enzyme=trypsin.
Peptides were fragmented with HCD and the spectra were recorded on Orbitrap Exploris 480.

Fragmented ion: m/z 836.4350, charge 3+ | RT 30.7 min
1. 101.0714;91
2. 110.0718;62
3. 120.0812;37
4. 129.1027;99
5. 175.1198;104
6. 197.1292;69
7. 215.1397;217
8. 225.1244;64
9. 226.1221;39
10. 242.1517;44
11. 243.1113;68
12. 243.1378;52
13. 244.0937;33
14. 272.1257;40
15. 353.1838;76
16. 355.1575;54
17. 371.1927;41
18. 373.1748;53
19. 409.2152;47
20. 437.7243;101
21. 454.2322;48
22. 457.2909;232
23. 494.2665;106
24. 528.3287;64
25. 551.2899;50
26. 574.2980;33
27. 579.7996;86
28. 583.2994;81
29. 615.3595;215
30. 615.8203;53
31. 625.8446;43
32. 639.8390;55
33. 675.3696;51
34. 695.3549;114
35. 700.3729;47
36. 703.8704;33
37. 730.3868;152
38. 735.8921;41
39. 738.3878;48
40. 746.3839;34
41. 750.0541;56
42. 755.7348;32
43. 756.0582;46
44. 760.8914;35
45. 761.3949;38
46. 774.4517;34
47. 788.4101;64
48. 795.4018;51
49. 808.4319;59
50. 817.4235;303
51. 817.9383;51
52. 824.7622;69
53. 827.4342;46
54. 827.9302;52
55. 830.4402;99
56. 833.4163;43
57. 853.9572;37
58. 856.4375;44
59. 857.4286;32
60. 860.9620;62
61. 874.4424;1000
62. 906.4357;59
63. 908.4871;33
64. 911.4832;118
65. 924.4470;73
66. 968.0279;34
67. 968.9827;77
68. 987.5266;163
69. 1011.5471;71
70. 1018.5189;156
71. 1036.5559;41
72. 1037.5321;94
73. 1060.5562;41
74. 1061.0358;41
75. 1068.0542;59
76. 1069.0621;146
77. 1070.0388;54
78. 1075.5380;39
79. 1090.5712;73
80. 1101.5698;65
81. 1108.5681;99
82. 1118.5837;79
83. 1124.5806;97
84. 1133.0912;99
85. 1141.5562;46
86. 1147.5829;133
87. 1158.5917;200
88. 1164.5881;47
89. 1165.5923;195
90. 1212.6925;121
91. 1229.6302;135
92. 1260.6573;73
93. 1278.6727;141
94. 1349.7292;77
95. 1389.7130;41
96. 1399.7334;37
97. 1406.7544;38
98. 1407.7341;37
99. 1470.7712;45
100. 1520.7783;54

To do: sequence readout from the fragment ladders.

In neutral form, the 3+ precursor at m/z 836.4350 has a mass of 2506.283 Da.

Reading from the C-terminal end, the y series starts at water plus a proton (19.018):
y1 175.1198: +156.1020 = R
y 457.2909: +282.1711 = a gap of unknown composition
y 528.3287: +71.0378 = A
y 615.3595: +87.0308 = S
y 730.3868: +115.0273 = D
y 817.4235: +87.0367 = S
y 874.4424: +57.0189 = G
y 987.5266: +113.0842 = L/I
y 1101.5698: +114.0432 = N
y 1158.5917: +57.0219 = G
y 1229.6302: +71.0385 = A
y 1399.7334: +170.1032 = a gap, perhaps A + V, or G + L/I
y 1470.7712: +71.0378 = A
Subtract the last y ion from the whole peptide (MH+): 1036.52 = a gap of unknown composition

The b series is read from the N-terminus and starts from a proton (1.007):
b2 243.1378: +242.1305 = a gap, perhaps E + L/I, or K + N
b3 371.1927: +128.0549 = Q
b 924.4470: +553.2543 = a gap of unknown composition
b 1037.5321: +113.0851 = L/I
b 1108.5681: +71.0360 = A
b 1165.5923: +57.0242 = G
b 1278.6727: +113.0804 = L/I
b 1520.7783: +242.1056 = a gap, perhaps N + Q

From these steps alone: (242.1305 Da)Q(553.2543 Da)LAGLAGNLGSDSA(282.1711 Da)R. L is written for L/I.

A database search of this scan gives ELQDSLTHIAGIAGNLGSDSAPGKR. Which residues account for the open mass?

242.1305 Da is EL, whose residues add up to 242.127.
553.2543 Da is DSLTH, whose residues add up to 553.250.
282.1711 Da is PGK, whose residues add up to 282.169.
Its calculated mass is 2506.278 Da, and the precursor gives 2506.283.

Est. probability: 99%
Assignments:
- 874.4424: y9
- 817.4235: y8
- 457.2909: y4
- 215.1397: a2
- 615.3595: y6
- 1158.5917: y12
- 1165.5923: b11
- 987.5266: y10
- 730.3868: y7
- 1069.0621: y22^2
- 1278.6727: b12
- 1229.6302: y13
- 1147.5829: b11-H2O
- 911.4832: y19^2
- 695.3549: b14-NH3^2
- 494.2665: y10^2
- 175.1198: y1
- 437.7243: y9^2
- 1133.0912: y23^2
- 830.4402: precursor-H2O^3
- 1108.5681: b10
- 1124.5806: y23-NH3^2
- 1037.5321: b9
- 101.0714: immonium Q
- 579.7996: y12^2
- 583.2994: b11^2
- 353.1838: b3-H2O
- 924.4470: b8
- 1260.6573: b12-H2O
- 1011.5471: y21^2
- 243.1113: int(AGN)
- 1101.5698: y11
- 528.3287: y5
- 225.1244: b2-H2O
- 860.9620: y18^2
- 110.0718: immonium H
- 906.4357: b8-H2O
- 808.4319: b16-H2O^2
- 639.8390: b12^2
- 1520.7783: b15
- 373.1748: int(LGSD)
- 243.1378: b2
- 551.2899: y11^2
- 409.2152: y8^2
- 700.3729: y15^2
- 1141.5562: y12-NH3
- 1470.7712: y16
- 242.1517: int(LQ)
- 856.4375: y9-H2O
- 735.8921: y16^2
- 371.1927: b3
- 1389.7130: b14-NH3
- 1060.5562: y22-NH3^2
- 226.1221: int(APG)
- 761.3949: b15^2 isotope
- 1399.7334: y15
- 760.8914: b15^2
- 968.0279: y20^2
- 703.8704: b14^2
- 244.0937: int(QD)
- 574.2980: b11-H2O^2